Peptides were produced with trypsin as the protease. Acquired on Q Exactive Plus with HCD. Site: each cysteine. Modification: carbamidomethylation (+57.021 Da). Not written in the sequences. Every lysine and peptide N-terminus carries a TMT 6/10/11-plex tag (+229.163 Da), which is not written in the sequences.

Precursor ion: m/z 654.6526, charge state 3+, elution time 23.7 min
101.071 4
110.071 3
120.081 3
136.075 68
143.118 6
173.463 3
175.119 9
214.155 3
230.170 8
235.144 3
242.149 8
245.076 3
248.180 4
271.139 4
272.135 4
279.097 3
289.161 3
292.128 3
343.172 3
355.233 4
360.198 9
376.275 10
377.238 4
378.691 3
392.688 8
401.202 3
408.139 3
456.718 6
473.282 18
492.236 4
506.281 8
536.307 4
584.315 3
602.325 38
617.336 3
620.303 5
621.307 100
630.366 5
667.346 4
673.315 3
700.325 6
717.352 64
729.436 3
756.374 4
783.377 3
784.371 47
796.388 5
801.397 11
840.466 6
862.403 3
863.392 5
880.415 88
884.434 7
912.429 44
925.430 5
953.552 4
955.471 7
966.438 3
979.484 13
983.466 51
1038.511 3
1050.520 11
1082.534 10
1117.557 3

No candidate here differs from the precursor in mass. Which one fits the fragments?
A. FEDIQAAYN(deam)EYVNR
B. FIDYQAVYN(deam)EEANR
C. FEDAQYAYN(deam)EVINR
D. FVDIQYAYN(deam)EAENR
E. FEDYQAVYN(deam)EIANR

FEDYQAVYN(deam)EIANR, listed as E.

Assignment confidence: confident
Fragment matches:
101.071 imm Q
120.081 imm F
136.075 imm Y
175.119 y1+
230.170 cleaved tag
245.076 ED internal
272.135 y2-NH3+
279.097 DY internal
289.161 y2+
292.128 YQ internal
343.172 y3-NH3+
360.198 y3+
377.238 b1+
408.139 EDY internal
473.282 y4+
506.281 b2+
584.315 y5-H2O+
602.325 y5+
621.307 b3+
700.325 y6-NH3+
717.352 y6+
756.374 a4+
784.371 b4+
862.403 y7-H2O+
863.392 y7-NH3+
880.415 y7+
884.434 a5+
912.429 b5+
955.471 a6+
966.438 b6-NH3+
979.484 y8+
983.466 b6+
1050.520 y9+
1082.534 b7+